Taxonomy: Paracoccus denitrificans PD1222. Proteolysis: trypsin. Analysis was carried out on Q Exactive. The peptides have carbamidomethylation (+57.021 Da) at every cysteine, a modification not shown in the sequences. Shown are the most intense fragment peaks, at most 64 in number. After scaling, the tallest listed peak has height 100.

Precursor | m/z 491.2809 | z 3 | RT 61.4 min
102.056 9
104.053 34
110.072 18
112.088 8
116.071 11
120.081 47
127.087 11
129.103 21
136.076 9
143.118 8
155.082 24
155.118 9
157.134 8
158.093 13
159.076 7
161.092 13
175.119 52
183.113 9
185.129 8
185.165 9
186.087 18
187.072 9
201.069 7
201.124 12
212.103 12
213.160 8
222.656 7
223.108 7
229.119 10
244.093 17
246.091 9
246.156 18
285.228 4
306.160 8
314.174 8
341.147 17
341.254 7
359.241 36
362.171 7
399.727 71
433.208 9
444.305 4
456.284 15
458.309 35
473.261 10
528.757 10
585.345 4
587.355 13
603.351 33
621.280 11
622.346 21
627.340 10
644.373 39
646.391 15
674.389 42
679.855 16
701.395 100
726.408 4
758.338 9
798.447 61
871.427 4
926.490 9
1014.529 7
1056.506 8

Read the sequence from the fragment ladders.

Charge 3+ and m/z 491.2809 put the neutral mass of the precursor at 1470.821 Da.

y ladder, read from the C-terminal end, beginning with water plus a proton (19.018):
y1 175.119: +156.101 = R
y2 246.156: +71.037 = A
y3 359.241: +113.085 = L/I
y4 458.309: +99.068 = V
y5 587.355: +129.046 = E
y6 644.373: +57.018 = G
y7 701.395: +57.022 = G
y8 798.447: +97.052 = P
From the last y ion to the whole peptide (MH+): 673.38 = a gap, left open

Starting from a proton (1.007), the b series reads from the N-terminus:
b? 341.254: +340.247 = a gap, left open
b? 456.284: +115.030 = D
b? 603.351: +147.067 = F
b? 674.389: +71.038 = A
b? 1014.529: +340.140 = a gap, left open

Sequence with mass gaps: <340.247>DFAPGGEVLAR. Read L as L or I.

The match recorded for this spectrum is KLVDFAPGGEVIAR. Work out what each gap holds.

340.247 Da is KLV, whose residues add up to 340.247.
Its calculated mass is 1470.819 Da, and the precursor gives 1470.821.

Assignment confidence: confident, 99%
Ion assignments: immonium E (102.056), immonium R-NH3 (112.088), immonium F (120.081), internal-PG-CO (127.087), internal-PG (155.082), internal-IA-CO (157.134), y1-NH3+ (158.093), internal-GE-CO (159.076), y1+ (175.119), internal-IA (185.129), internal-LV-CO (185.165), internal-GE (187.072), internal-EV-CO (201.124), internal-PGG (212.103), internal-LV (213.160), internal-EV (229.119), internal-GGE (244.093), y2+ (246.156), y6-NH3++ (314.174), internal-PGGE (341.147), b3+ (341.254), y3+ (359.241), internal-VDF (362.171), y8++ (399.727), internal-VDFA (433.208), b4+ (456.284), y4+ (458.309), b5-H2O+ (585.345), y5+ (587.355), b5+ (603.351), y6+ (644.373), a6+ (646.391), b6+ (674.389), y7+ (701.395), y8+ (798.447), b10+ (1014.529)
Another precursor seems to contribute: MNAVGQLHWEMR [z=3] - b2+ (246.091), y2+ (306.160), y4+ (621.280), y5+ (758.338), y6+ (871.427), y8+ (1056.506)